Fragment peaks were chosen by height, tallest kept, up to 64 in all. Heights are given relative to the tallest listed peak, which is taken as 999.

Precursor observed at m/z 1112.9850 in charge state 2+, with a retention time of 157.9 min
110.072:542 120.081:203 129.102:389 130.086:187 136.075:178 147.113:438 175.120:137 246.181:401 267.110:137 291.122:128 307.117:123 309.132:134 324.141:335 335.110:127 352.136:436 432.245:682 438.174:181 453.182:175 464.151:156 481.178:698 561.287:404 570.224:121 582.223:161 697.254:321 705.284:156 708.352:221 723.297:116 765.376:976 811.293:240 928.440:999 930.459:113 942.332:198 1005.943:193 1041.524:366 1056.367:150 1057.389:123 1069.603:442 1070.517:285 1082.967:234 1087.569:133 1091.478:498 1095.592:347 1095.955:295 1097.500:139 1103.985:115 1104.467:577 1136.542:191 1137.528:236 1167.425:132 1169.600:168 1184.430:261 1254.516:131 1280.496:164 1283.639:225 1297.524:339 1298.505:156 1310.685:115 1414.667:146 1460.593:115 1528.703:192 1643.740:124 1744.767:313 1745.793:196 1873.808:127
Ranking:
1. (carb)-GNHETDNMNQIYGFEGEVK - almost certain, 99%
Modified residues: carbamylation on the N-terminus | Chemical formula: C93H137N27O35S | Mass error: +2.8 ppm | Bonds covered: 16 of 18
Peak annotations: 110.07 -> immonium H, 120.08 -> immonium F, 129.10 -> y1-H2O, 130.09 -> y1-NH3, 136.08 -> immonium Y, 147.11 -> y1, 246.18 -> y2, 267.11 -> internal HE, 324.14 -> a3, 335.11 -> b3-NH3, 352.14 -> b3, 432.25 -> y4, 453.18 -> a4, 464.15 -> b4-NH3, 481.18 -> b4, 561.29 -> y5, 582.22 -> b5, 697.25 -> b6, 708.35 -> y6, 765.38 -> y7, 811.29 -> b7, 928.44 -> y8, 942.33 -> b8, 1005.94 -> y17++, 1041.52 -> y9, 1056.37 -> b9, 1103.99 -> parent-H2O++, 1104.47 -> parent-NH3++, 1167.43 -> b10-NH3, 1169.60 -> y10, 1184.43 -> b10, 1280.50 -> b11-NH3, 1283.64 -> y11, 1297.52 -> b11, 1414.67 -> y12, 1460.59 -> b12, 1528.70 -> y13, 1643.74 -> y14, 1744.77 -> y15, 1873.81 -> y16

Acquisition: Material from Homo sapiens was analysed. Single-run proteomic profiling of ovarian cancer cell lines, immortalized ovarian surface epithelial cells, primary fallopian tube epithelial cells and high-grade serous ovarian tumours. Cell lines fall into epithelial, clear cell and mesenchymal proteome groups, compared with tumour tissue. Protease: trypsin. Ion dissociation was performed by HCD.